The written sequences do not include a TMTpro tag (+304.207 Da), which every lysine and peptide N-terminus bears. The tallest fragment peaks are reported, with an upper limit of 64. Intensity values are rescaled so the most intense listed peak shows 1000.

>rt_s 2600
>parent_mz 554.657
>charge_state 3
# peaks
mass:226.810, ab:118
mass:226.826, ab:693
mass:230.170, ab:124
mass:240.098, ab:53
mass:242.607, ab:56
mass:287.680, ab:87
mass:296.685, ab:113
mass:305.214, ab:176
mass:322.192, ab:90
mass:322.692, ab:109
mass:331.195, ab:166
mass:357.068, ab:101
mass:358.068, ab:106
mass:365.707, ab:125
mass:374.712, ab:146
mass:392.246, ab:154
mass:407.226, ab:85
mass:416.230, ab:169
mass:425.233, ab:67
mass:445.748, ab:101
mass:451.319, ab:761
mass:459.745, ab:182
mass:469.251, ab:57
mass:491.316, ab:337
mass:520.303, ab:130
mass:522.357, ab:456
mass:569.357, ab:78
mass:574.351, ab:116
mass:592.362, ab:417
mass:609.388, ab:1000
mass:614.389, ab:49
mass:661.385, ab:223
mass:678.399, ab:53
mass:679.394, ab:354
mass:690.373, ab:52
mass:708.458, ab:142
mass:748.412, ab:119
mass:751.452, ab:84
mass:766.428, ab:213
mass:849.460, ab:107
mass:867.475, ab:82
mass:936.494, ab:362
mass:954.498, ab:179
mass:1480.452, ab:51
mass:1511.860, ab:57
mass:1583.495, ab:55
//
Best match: SVTSSTSVSAK
Probability correct: 99%
Modifications: only the fixed ones; Molecular formula: C58[13C]14H126N14[15N]4O25; Theoretical neutral mass: 1660.9493 Da; Intensity explained: 62%; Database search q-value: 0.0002; Protein match: Lipoprotein (Bd2382, Q6MKK6); Residues: 884-894; Organism: Bdellovibrio bacteriovorus; Observed mass: 1660.949 Da
Peak assignments: 296.685 y3-NH3(2+), 305.214 whole tag, 392.246 b1, 451.319 y1, 491.316 b2, 522.357 y2, 574.351 b3-H2O, 592.362 b3, 609.388 y3, 661.385 b4-H2O, 679.394 b4, 708.458 y4, 748.412 b5-H2O, 766.428 b5, 849.460 b6-H2O, 867.475 b6, 936.494 b7-H2O, 954.498 b7

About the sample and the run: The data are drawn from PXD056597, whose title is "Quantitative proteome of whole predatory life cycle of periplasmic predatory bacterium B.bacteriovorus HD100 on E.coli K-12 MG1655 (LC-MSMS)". In terms of species, the sample is from Bdellovibrio bacteriovorus HD100. The protease used was trypsin. Instrument used: Orbitrap Fusion Lumos.